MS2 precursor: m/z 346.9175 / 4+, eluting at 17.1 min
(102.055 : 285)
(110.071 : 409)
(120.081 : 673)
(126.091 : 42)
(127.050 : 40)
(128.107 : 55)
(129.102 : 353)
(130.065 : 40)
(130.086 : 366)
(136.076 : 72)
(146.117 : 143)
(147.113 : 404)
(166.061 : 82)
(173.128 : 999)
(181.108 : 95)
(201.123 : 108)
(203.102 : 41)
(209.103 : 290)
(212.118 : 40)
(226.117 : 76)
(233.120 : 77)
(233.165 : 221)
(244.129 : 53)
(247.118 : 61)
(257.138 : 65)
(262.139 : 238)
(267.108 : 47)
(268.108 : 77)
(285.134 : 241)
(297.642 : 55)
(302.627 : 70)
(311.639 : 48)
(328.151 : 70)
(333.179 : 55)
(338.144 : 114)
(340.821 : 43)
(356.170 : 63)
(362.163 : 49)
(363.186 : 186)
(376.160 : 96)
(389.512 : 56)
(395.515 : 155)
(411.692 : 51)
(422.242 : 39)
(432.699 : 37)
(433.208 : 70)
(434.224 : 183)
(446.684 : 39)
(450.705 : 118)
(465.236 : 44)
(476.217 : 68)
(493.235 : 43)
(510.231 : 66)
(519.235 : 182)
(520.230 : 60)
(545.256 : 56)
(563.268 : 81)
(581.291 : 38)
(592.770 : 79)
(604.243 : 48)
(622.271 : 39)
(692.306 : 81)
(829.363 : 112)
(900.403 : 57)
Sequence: SLFHAHEEATDK
Assignment confidence: 0.99
Modifications: none; Formula: C60H89N17O21; Monoisotopic mass: 1383.6419 Da; Explained intensity: 75%; Bonds covered: 11 of 11; Protein match: Dedicator of cytokinesis protein 2 (DOCK2, Q92608); Taxon: Homo sapiens; Neutral mass: 1383.641 Da; Stretches of unproven order: none
Peak identities: 102.055 -> Imm-E, 110.071 -> Imm-H, 120.081 -> Imm-F, 129.102 -> y1-H2O, 130.086 -> y1-NH3, 147.113 -> y1, 173.128 -> a2, 201.123 -> b2, 209.103 -> y4-NH3++, 244.129 -> y2-H2O, 257.138 -> FH-CO internal, 262.139 -> y2, 267.108 -> HE internal, 285.134 -> FH internal, 338.144 -> y6-NH3++, 356.170 -> FHA internal, 363.186 -> y3, 395.515 -> y10+++, 411.692 -> b7++, 433.208 -> y11+++, 434.224 -> y4, 450.705 -> y8++, 476.217 -> b8++, 510.231 -> y9-H2O++, 519.235 -> y9++, 545.256 -> y5-H2O, 563.268 -> y5, 592.770 -> y10++, 692.306 -> y6, 829.363 -> y7, 900.403 -> y8

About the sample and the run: Organism of origin: Homo sapiens. Experimental condition: material: peripheral blood mononuclear cell nuclear extract; treatment: none (nuclear proteome); extract: nuclear extract, FASP digest; method: label-free, SAX fractionation; fraction: SAX pH 5. The method of fragmentation was HCD.